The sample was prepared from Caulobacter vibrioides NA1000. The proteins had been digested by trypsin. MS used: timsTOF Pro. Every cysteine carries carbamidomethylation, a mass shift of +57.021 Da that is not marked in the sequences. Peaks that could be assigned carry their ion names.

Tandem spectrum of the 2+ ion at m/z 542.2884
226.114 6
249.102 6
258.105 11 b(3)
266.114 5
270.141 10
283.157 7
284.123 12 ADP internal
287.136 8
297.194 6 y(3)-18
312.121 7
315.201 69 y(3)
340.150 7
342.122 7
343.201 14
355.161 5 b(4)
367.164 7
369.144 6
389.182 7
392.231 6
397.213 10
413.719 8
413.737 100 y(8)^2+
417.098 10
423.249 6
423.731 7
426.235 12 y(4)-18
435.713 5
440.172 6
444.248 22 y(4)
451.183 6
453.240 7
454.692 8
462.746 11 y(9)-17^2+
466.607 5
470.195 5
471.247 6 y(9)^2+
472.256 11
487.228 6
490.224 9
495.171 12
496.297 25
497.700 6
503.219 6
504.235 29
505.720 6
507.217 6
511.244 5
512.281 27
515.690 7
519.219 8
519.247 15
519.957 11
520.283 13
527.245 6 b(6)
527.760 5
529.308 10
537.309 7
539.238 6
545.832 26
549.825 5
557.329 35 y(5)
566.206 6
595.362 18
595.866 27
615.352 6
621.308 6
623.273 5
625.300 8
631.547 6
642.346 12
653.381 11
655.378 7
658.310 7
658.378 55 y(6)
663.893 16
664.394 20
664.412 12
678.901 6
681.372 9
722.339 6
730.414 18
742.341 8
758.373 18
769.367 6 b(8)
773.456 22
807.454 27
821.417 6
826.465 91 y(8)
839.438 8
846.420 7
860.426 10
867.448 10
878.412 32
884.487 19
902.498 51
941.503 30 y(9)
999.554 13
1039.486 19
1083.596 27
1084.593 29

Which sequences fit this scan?
AADPATLEPAK - 0.99

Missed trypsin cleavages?
Zero missed sites.

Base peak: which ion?
That's y(8)^2+ at m/z 413.737, in other words the last 8 residues (PATLEPAK), charge 2+.

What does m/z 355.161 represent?
The identity of the m/z 355.161 peak is b(4): the first 4 residues (AADP), charge 1+.